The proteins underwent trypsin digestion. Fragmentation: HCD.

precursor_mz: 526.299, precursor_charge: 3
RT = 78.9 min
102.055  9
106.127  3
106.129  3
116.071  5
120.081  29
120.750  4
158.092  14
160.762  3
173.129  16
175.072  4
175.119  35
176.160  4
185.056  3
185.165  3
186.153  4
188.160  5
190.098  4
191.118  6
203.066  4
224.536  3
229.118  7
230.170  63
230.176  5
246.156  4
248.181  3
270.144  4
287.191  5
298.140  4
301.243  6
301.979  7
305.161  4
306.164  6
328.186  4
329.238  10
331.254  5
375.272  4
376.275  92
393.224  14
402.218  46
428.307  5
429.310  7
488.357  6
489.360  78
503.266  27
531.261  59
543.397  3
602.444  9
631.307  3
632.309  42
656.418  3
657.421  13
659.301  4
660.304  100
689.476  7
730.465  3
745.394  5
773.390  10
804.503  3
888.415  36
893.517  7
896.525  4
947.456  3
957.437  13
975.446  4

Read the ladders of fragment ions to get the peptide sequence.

In neutral form, the 3+ precursor at m/z 526.299 has a mass of 1575.875 Da.

y fragments, read from the C-terminus, starting with one water and one proton (19.018):
y1 376.275: +357.257 = K(+229.16)
y2 489.360: +113.085 = L/I
y3 602.444: +113.084 = L/I
y4 689.476: +87.032 = S
y5 804.503: +115.027 = D
What remains between the final y ion and the whole peptide (MH+)? 772.38 = an unread stretch

b ions read from the N-terminal end; the starting point is a proton (1.007):
b1 287.191: +286.184 = G with the terminal +229.16
b2 402.218: +115.027 = D
b3 531.261: +129.043 = E
b4 660.304: +129.043 = E
b5 773.390: +113.086 = L/I
b6 888.415: +115.025 = D
b7 975.446: +87.031 = S
From the last b ion to the whole peptide (MH+, less water): 583.43 = an unread stretch

The matched peptide reads (+229.16)-GDEELDSLIK(+229.16) and has a calculated mass of 1575.876 Da. The steps do not tell L from I, so the letters chosen there are not shown by the ladders.

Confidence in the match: very high
Annotation:
660.304 b4
376.275 y1
489.360 y2
230.170 whole tag
531.261 b3
402.218 b2
632.309 a4
888.415 b6
503.266 a3
957.437 b7-H2O
773.390 b5
602.444 y3
102.055 Imm-E
689.476 y4
229.118 int LD
745.394 a5
287.191 b1
203.066 int DS
975.446 b7
175.072 int DS-CO
947.456 a7
804.503 y5
185.056 int DS-H2O